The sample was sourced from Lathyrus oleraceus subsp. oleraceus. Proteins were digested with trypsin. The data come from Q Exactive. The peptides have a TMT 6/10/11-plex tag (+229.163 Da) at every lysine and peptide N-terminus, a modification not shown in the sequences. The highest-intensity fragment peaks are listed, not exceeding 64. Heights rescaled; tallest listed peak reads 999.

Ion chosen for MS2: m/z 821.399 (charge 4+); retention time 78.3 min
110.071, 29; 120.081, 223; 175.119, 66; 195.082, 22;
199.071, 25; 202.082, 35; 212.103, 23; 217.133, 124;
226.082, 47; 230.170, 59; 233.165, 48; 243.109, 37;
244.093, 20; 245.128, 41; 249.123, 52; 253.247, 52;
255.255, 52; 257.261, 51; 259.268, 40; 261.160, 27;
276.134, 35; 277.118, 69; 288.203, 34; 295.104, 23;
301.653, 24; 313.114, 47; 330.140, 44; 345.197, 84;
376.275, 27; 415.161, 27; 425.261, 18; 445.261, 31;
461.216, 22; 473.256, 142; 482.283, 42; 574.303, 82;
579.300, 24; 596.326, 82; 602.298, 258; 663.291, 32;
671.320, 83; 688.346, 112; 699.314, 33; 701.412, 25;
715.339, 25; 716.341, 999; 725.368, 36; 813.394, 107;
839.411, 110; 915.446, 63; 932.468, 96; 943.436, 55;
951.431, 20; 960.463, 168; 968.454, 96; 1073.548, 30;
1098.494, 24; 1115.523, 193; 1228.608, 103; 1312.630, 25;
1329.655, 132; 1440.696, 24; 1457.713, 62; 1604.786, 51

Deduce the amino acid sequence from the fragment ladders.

Converting the precursor at m/z 821.399 (4+) to neutral mass gives 3281.567 Da.

y ions: C-terminus first, starting mass water plus a proton (19.018):
y1 175.119: +156.101 = R
y2 288.203: +113.084 = L/I
y3 425.261: +137.058 = H
y4 482.283: +57.022 = G
y5 596.326: +114.043 = N
y6 725.368: +129.042 = E
y7 839.411: +114.043 = N
y8 968.454: +129.043 = E
y9 1115.523: +147.069 = F
y10 1228.608: +113.085 = L/I
y11 1329.655: +101.047 = T
y12 1457.713: +128.058 = Q
y13 1604.786: +147.073 = F
From: last y ion; to: whole peptide (MH+); difference: 1677.79 = an open gap

Reading the b ions from the N-terminus, with a proton (1.007) as the start:
b1 345.197: +344.190 = D with the terminal +229.16
b2 473.256: +128.059 = Q
b3 602.298: +129.042 = E
b4 716.341: +114.043 = N
b5 813.394: +97.053 = P
b6 960.463: +147.069 = F
b7 1073.548: +113.085 = L/I

Across the two ladders, b 1073.548 to the complement of y 1604.786: 605.25 = an open gap

Result: DQENPFL[605.25 Da]FQTLFENENGHLR, incomplete where a mass is shown. Mass does not tell L from I, so L stands for either.

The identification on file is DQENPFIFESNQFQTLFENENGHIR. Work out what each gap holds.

605.25 Da is FESNQ, whose residues add up to 605.245.
Whole peptide: calculated 3281.558 Da, measured 3281.567.

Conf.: very high
Matched peaks:
110.071	imm H
120.081	imm F
175.119	y1
202.082	SN internal
212.103	NP internal
217.133	PF-28 internal
226.082	EN-18 internal
230.170	tag ion
233.165	FI-28 internal
243.109	NQ internal
244.093	EN internal
245.128	PF internal
249.123	FE-28 internal
261.160	FI internal
276.134	QF internal
277.118	FE internal
288.203	y2
330.140	SNQ internal
345.197	b1
425.261	y3
445.261	a2
473.256	b2
482.283	y4
574.303	a3
579.300	y5-17
596.326	y5
602.298	b3
688.346	a4
699.314	b4-17
716.341	b4
725.368	y6
813.394	b5
839.411	y7
932.468	a6
943.436	b6-17
951.431	y8-17
960.463	b6
968.454	y8
1073.548	b7
1098.494	y9-17
1115.523	y9
1228.608	y10
1312.630	y11-17
1329.655	y11
1440.696	y12-17
1457.713	y12
1604.786	y13